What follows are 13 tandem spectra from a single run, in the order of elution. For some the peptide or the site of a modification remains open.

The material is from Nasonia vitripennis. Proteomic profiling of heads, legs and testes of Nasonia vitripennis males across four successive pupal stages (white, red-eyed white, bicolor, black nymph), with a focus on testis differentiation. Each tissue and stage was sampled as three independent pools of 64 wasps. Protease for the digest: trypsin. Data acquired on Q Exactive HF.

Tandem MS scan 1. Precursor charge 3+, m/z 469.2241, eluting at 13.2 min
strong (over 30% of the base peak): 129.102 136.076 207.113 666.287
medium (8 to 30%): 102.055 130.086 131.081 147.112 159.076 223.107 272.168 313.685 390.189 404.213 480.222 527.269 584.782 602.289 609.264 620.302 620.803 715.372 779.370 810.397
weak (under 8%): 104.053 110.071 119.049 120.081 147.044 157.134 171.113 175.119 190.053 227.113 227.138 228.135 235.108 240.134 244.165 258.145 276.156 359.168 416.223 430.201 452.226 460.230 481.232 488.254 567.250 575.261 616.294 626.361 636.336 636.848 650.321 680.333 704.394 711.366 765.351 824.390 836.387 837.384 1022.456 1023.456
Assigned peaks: 147.112 is y1 +K; 276.156 is y2 +E; 404.213 is y4 +GA; 616.294 is y6 +PD; 810.397 is y8 +PP; 527.269 is y10 2+ +SR; 584.782 is y11 2+ +D; 390.189 is y11 3+; 620.302 is y12 2+ +A; 235.108 is b2 +YA; 129.102 is y1-H2O; 130.086 is y1-NH3; 258.145 is y2-H2O; 575.261 is b5-H2O; 207.113 is a2; 359.168 is DSR internal; 430.201 is ADSR internal; 102.055 is imm. E; 136.076 is imm. Y; 620.803 is y12 2+ 13C
Suggested sequence: YADSRPPPDGAEK selected as M+3
Probability correct: 0.90
Calculated monoisotopic mass: 1401.6525 Da; Bonds covered: 8 of 12

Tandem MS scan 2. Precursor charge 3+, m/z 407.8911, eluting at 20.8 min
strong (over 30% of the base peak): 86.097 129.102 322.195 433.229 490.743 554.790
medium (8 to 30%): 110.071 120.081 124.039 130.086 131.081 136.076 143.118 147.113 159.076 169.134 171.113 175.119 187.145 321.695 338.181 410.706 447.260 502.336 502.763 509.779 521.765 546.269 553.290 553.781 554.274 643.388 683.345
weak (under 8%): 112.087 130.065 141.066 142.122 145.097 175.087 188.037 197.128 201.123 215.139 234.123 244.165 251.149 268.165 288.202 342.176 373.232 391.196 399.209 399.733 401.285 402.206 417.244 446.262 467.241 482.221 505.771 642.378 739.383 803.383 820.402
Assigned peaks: 175.119 is y1 +R; 417.244 is y3 +LE; 683.345 is y5 +HE; 342.176 is y5 2+; 820.402 is y6 +H; 410.706 is y6 2+; 467.241 is y7 2+ +L; 502.763 is y8 2+ +A; 553.290 is y9 2+ +T; 215.139 is b2 +LT; 803.383 is y6-NH3; 197.128 is b2-H2O; 268.165 is b3-H2O; 187.145 is a2; 86.097 is imm. L/I; 110.071 is imm. H; 112.087 is imm. R-NH3
Suggested sequence: LTALHHELER selected as M+3
Probability correct: 0.90
Calculated monoisotopic mass: 1217.6517 Da; Bonds covered: 7 of 9

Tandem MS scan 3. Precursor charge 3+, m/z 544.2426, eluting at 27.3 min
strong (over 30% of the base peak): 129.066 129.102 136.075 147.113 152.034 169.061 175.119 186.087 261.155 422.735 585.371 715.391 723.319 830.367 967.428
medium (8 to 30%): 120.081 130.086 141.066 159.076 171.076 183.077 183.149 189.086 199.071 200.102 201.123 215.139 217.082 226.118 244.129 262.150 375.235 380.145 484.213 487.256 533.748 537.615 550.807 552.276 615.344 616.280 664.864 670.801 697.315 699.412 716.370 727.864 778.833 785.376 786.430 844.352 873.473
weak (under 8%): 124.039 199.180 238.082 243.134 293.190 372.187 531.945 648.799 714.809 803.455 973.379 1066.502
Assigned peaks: 147.113 is y1 +K; 261.155 is y2 +N; 552.276 is y4 +YQ; 830.367 is y6 +N(deam)Y; 967.428 is y7 +H; 484.213 is y7 2+; 1066.502 is y8 +V; 533.748 is y8 2+; 723.319 is y11 2+ +SEY; 186.087 is b2 +GQ; 129.102 is y1-H2O; 130.086 is y1-NH3; 244.129 is y2-NH3; 372.187 is y3-NH3; 670.801 is y10-H2O 2+; 714.809 is y11-NH3 2+; 778.833 is y12-NH3 2+; 169.061 is b2-NH3; 380.145 is SEY internal; 136.075 is imm. Y
Suggested sequence: GQSEYVHN(deam)YYQNK
Probability correct: 0.95
Calculated monoisotopic mass: 1629.7060 Da; Bonds covered: 7 of 12

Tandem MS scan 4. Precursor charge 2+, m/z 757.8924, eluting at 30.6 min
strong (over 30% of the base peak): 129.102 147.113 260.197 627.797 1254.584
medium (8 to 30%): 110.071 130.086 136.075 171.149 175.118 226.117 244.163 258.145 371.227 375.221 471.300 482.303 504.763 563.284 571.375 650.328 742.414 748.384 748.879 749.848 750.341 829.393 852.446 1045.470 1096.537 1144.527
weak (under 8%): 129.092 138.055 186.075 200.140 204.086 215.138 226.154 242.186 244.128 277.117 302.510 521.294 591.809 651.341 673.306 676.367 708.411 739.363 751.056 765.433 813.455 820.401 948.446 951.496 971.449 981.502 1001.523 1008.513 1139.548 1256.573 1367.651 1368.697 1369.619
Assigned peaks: 147.113 is y1 +K; 260.197 is y2 +L; 375.221 is y3 +D; 563.284 is y5 +GM; 676.367 is y6 +L; 521.294 is b4; 650.328 is b5 +E; 951.496 is b8 +STL; 1008.513 is b9 +G; 504.763 is b9 2+; 1139.548 is b10 +M; 1254.584 is b11 +D; 627.797 is b11 2+; 1367.651 is b12 +L; 129.102 is y1-H2O; 130.086 is y1-NH3; 242.186 is y2-H2O; 820.401 is b7-H2O; 748.384 is precursor-H2O 2+; 748.879 is precursor-NH3 2+; 215.138 is TL internal; 110.071 is imm. H
Suggested sequence: RNLHESTLGMDLK selected as M+1
Probability correct: 0.99
Calculated monoisotopic mass: 1512.7719 Da; Bonds covered: 8 of 12

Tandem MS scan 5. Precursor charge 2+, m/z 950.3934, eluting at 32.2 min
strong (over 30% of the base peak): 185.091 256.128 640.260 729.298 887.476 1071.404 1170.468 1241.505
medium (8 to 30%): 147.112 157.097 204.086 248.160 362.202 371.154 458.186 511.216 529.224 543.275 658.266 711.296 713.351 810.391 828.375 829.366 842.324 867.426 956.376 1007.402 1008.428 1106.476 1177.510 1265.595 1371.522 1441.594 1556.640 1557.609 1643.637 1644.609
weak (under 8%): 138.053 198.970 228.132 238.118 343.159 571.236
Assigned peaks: 147.112 is y1 +K; 248.160 is y2 +T; 362.202 is y3 +N; 842.324 is y7; 956.376 is y8 +N; 1071.404 is y9 +D; 1170.468 is y10 +V; 1241.505 is y11 +A; 1441.594 is y13 +AE; 1643.637 is y15 +SD; 185.091 is b2 +SP; 256.128 is b3 +A; 343.159 is b4 +S; 458.186 is b5 +D; 529.224 is b6 +A; 658.266 is b7 +E; 729.298 is b8 +A; 828.375 is b9 +V; 1007.402 is y9-CH4SO; 1106.476 is y10-CH4SO; 1177.510 is y11-CH4SO; 238.118 is b3-H2O; 511.216 is b6-H2O; 640.260 is b7-H2O; 711.296 is b8-H2O; 157.097 is a2; 228.132 is a3; 371.154 is PASD internal; 571.236 is PASDAE internal
Suggested sequence: SPASDAEAVDNSDM(ox)MNTK selected as M+1
Probability correct: 0.55
Next best: SPASDAEAVDNSDMM(ox)NTK selected as M+1 [0.40]
The fragments leave the site open.

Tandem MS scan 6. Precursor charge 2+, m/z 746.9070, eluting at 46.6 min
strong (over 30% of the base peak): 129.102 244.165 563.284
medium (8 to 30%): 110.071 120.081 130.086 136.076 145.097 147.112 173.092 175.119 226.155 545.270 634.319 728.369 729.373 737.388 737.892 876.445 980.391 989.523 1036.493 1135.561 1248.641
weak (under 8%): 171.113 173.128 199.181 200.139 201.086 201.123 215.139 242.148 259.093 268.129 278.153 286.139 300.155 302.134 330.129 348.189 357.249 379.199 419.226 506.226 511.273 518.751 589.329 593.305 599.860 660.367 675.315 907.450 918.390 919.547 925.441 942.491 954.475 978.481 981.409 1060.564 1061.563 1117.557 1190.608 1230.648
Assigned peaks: 147.112 is y1 +K; 244.165 is y2 +P; 357.249 is y3 +I; 907.450 is b9; 1036.493 is b10 +E; 518.751 is b10 2+; 1135.561 is b11 +V; 1248.641 is b12 +I; 129.102 is y1-H2O; 130.086 is y1-NH3; 226.155 is y2-H2O; 1117.557 is b11-H2O; 737.892 is precursor-NH3 2+; 120.081 is imm. F
Suggested sequence: FGTGSKDTLEVIPK selected as M+1
Probability correct: 0.80

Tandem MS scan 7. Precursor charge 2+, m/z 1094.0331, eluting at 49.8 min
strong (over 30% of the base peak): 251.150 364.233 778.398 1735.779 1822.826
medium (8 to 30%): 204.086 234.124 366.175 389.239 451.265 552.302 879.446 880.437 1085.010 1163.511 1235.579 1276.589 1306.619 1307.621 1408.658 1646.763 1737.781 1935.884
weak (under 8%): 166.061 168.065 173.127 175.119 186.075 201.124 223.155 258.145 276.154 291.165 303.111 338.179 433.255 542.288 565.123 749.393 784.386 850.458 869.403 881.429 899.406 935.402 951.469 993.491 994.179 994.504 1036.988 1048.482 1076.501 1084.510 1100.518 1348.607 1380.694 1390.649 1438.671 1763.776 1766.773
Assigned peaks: 276.154 is y2 +EK; 389.239 is y3 +L; 552.302 is y4 +Y; 778.398 is y6 +PE; 879.446 is y7 +T; 993.491 is y8 +N; 1235.579 is y10 +NQ; 1306.619 is y11 +A; 1735.779 is y15; 1822.826 is y16 +S; 1935.884 is y17 +I; 1036.988 is y18 2+ +H; 251.150 is b2 +LH; 364.233 is b3 +I; 451.265 is b4 +S; 749.393 is b7 +PSN; 880.437 is b8 +M; 951.469 is b9 +A; 1307.621 is b12 +NQN; 1408.658 is b13 +T; 899.406 is b16 2+ +PEY; 258.145 is y2-H2O; 433.255 is b4-H2O; 1048.482 is b10-NH3; 1390.649 is b13-H2O; 223.155 is a2; 1084.510 is precursor-H2O 2+; 1085.010 is precursor-NH3 2+; 173.127 is IS-CO internal; 201.124 is IS internal; 338.179 is HIS internal
Suggested sequence: LHISPSNMANQNTPEYLEK selected as M+1
Probability correct: 0.99
Calculated monoisotopic mass: 2185.0474 Da; Bonds covered: 13 of 18

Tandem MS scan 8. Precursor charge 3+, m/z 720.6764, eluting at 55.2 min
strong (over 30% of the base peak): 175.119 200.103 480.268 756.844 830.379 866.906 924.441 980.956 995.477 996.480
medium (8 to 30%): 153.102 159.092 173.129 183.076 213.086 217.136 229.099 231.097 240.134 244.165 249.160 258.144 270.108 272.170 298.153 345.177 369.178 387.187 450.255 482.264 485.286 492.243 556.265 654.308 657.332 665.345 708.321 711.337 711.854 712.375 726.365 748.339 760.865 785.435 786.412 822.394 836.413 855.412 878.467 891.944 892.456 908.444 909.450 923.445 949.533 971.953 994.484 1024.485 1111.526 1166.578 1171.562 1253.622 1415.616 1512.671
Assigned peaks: 175.119 is y1 +R; 272.170 is y2 +P; 485.286 is y4 +VN; 657.332 is y6 +GD; 785.435 is y7 +K; 760.865 is y14 2+; 866.906 is y16 2+ +PD; 980.956 is y18 2+ +PM; 654.308 is y18 3+; 200.103 is b2 +AQ; 1111.526 is y10-NH3; 556.265 is y10-NH3 2+; 971.953 is y18-H2O 2+; 183.076 is b2-NH3; 270.108 is PDG internal
Suggested sequence: AQPMPDGLAEDIDKGDVNPR and a sodium ion in place of a proton (+21.982 Da), position not fixed by the fragments
Probability correct: 0.40

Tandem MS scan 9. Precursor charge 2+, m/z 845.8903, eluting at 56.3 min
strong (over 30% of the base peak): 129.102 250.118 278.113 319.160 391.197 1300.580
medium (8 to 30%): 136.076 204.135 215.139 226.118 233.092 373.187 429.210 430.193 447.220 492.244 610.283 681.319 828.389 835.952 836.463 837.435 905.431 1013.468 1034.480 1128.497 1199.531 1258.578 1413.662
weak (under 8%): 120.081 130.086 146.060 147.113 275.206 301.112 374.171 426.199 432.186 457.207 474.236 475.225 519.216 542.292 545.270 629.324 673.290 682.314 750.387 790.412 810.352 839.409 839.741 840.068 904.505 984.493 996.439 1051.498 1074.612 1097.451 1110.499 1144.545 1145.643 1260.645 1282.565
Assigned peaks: 147.113 is y1 +K; 204.135 is y2 +G; 319.160 is y3 +N(deam); 447.220 is y4 +Q; 610.283 is y5 +Y; 681.319 is y6 +A; 828.389 is y7 +F; 1013.468 is y9 +GQ; 1128.497 is y10 +D; 1199.531 is y11 +A; 1300.580 is y12 +T; 1413.662 is y13 +L; 278.113 is b2 +NY; 391.197 is b3 +L; 492.244 is b4 +T; 129.102 is y1-H2O; 130.086 is y1-NH3; 429.210 is y4-H2O; 430.193 is y4-NH3; 996.439 is y9-NH3; 1282.565 is y12-H2O; 373.187 is b3-H2O; 374.171 is b3-NH3; 474.236 is b4-H2O; 545.270 is b5-H2O; 250.118 is a2; 215.139 is LT internal; 301.112 is DGQ internal; 120.081 is imm. F; 136.076 is imm. Y
Suggested sequence: NYLTADGQFAYQN(deam)GK
Probability correct: 0.99
Calculated monoisotopic mass: 1689.7635 Da; Bonds covered: 12 of 14

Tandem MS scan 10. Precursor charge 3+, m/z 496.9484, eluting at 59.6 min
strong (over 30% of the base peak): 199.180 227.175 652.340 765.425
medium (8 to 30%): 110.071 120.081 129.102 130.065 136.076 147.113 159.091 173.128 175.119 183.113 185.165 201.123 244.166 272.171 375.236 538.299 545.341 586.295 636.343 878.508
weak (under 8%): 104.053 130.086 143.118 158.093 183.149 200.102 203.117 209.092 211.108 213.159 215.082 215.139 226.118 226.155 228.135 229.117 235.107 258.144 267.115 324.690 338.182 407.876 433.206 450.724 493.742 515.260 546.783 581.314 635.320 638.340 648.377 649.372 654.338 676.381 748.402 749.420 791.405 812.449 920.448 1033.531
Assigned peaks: 175.119 is y1 +R; 375.236 is y3 +SI; 545.341 is y5 +GI; 676.381 is y6 +M; 791.405 is y7 +D; 920.448 is y8 +E; 1033.531 is y9 +L; 581.314 is y10 2+ +K; 638.340 is y11 2+ +N; 213.159 is b2 +VL; 812.449 is b7; 158.093 is y1-NH3; 185.165 is a2; 104.053 is imm. M
Suggested sequence: VLNKLEDMGISIR selected as M+1
Probability correct: 0.90
Calculated monoisotopic mass: 1486.8177 Da; Bonds covered: 9 of 12

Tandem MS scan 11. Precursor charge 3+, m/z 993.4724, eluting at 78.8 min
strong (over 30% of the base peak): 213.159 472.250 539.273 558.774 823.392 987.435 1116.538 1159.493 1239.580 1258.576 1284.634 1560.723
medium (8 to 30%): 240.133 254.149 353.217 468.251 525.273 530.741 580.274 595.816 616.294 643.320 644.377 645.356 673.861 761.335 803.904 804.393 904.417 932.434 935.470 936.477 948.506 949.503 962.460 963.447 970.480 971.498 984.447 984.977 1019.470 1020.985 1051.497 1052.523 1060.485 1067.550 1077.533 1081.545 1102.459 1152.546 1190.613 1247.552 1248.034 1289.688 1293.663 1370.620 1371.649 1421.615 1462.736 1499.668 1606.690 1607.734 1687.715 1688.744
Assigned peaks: 823.392 is y7; 936.477 is y8 +L; 1051.497 is y9 +D; 1152.546 is y10 +T; 1239.580 is y11 +S; 1370.620 is y12 +M; 1499.668 is y13 +E; 1687.715 is y15 +GM; 948.506 is b8; 1077.533 is b9 +E; 539.273 is b9 2+; 1190.613 is b10 +I; 595.816 is b10 2+; 1289.688 is b11 +V; 645.356 is b11 2+; 673.861 is b12 2+ +G; 803.904 is b14 2+ +ME; 963.447 is b17 2+ +MST; 1020.985 is b18 2+ +D; 904.417 is b16-NH3 2+; 1284.634 is b23-H2O 2+; 949.503 is b8 13C
Suggested sequence: HRLENQAVEIVGMEMSTDLPSTFSER selected as M+2
Probability correct: 0.90
Calculated monoisotopic mass: 2975.4117 Da; Bonds covered: 12 of 25

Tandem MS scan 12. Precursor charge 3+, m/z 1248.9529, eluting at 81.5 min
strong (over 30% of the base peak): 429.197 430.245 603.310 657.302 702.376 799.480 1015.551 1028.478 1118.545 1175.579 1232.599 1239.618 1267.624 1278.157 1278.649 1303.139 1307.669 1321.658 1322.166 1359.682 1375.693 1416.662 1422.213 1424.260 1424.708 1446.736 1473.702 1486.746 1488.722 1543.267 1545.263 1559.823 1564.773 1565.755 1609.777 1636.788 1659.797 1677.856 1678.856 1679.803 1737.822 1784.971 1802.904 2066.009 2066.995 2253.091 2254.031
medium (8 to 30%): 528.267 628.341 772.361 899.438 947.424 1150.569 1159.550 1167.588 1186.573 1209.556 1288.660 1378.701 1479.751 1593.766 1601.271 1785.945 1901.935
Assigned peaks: 1307.669 is y12; 1564.773 is y14 +Q(deam)Q; 1278.649 is y24 2+; 1322.166 is y25 2+ +S; 1378.701 is y26 2+ +I; 1422.213 is y27 2+ +S; 1486.746 is y28 2+ +E; 1543.267 is y29 2+ +I; 1678.856 is y32 2+ +GDV; 772.361 is b8; 1267.624 is b25 2+
Suggested sequence: WGGSGDVIESISPASGC(cam)VIAHVQ(deam)QPTLNEAYSAITK selected as M+1
Probability correct: 0.40
Next best: WGGSGDVIESISPASGC(cam)VIAHVQQ(deam)PTLNEAYSAITK selected as M+1 [0.40]

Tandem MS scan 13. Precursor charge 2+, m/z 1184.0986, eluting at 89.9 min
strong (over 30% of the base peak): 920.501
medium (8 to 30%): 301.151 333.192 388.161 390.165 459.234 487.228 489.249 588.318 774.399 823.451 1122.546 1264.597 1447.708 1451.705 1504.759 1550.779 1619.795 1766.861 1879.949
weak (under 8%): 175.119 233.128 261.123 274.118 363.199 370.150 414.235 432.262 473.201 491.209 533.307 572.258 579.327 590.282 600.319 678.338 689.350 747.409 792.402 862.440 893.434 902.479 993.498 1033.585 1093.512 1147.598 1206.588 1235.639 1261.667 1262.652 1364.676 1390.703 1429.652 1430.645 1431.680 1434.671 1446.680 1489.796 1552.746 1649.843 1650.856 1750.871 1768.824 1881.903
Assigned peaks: 333.192 is y2 +WK; 432.262 is y3 +V; 579.327 is y4 +F; 823.451 is y6 +PF; 920.501 is y7 +P; 1033.585 is y8 +L; 1261.667 is y10 +NN; 1390.703 is y11 +E; 1504.759 is y13 +GG; 1619.795 is y14 +D; 1766.861 is y15 +F; 1879.949 is y16 +L; 274.118 is b2 +WS; 388.161 is b3 +N; 487.228 is b4 +V; 600.319 is b5 +L; 1446.680 is b13; 370.150 is b3-H2O; 1429.652 is b13-NH3; 459.234 is a4; 301.151 is SNV internal; 414.235 is SNVL internal; 489.249 is PPFF internal; 588.318 is PPFFV internal; 774.399 is PPFFVW internal; 1430.645 is b13-NH3 13C
Suggested sequence: WSNVLFDGGENNLPPFFVWK selected as M+1
Probability correct: 0.90
Calculated monoisotopic mass: 2365.1532 Da; Bonds covered: 14 of 19